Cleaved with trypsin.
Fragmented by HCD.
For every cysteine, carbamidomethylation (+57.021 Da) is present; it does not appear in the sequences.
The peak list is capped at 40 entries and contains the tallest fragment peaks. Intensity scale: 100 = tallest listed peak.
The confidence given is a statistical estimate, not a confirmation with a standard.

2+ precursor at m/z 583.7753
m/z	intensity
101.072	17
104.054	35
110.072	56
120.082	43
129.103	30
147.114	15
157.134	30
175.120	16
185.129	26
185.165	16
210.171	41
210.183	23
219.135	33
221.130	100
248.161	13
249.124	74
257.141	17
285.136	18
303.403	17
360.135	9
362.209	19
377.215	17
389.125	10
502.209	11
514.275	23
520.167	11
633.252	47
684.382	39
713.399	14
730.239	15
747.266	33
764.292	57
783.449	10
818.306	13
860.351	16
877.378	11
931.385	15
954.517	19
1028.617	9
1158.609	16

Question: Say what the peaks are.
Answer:
y2	219.135
b4	502.209
b5	633.252
b6	764.292
b7	877.378
b6-NH3	747.266
b7-NH3	860.351
b8-NH3	931.385
int(NNM)	360.135
int(CNN)	389.125
int(CNNM)	520.167
immonium M	104.054

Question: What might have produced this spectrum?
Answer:
1. LCNNMMLAIS 99%

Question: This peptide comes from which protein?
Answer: 3-hydroxyisobutyrate dehydrogenase, mitochondrial (Hibadh, Q9V8M5), residues 197 to 206; the same sequence is also encoded elsewhere (other genes: 1).